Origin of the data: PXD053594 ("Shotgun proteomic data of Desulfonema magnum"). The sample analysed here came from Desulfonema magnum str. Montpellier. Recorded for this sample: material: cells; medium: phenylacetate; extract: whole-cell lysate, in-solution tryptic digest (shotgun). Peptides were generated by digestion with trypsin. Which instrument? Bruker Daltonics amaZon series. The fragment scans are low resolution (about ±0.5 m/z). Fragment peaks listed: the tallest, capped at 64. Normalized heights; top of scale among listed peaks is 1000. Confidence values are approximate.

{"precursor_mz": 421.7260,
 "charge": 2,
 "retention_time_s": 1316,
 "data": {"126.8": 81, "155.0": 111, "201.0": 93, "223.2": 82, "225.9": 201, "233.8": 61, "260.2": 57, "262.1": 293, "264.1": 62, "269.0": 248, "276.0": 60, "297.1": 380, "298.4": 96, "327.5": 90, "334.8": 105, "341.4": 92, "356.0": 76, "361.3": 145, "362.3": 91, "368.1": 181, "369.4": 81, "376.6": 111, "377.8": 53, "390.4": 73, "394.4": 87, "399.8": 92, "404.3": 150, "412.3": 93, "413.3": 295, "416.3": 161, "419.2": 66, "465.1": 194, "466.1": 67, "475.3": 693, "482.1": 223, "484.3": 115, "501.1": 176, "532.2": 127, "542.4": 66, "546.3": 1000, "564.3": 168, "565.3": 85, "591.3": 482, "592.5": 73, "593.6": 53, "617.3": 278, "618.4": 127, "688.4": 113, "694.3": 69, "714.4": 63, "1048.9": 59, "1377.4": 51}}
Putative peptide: GPAAANVSR (99%)
Modified residues: none | Elemental formula: C34H59N13O12 | Matched intensity: 49% | Organism: Desulfonema magnum | Neutral mass: 841.437 Da | Stretches of unproven order: G1-P2, S8-R9
Peak labels: 155.0 b2, 262.1 y2, 297.1 b4, 361.3 y3, 368.1 b5, 465.1 b6-NH3, 466.1 b6-NH3 M+1, 475.3 y4, 482.1 b6, 546.3 y5, 564.3 b7-NH3, 617.3 y6, 618.4 y6 M+1, 688.4 y7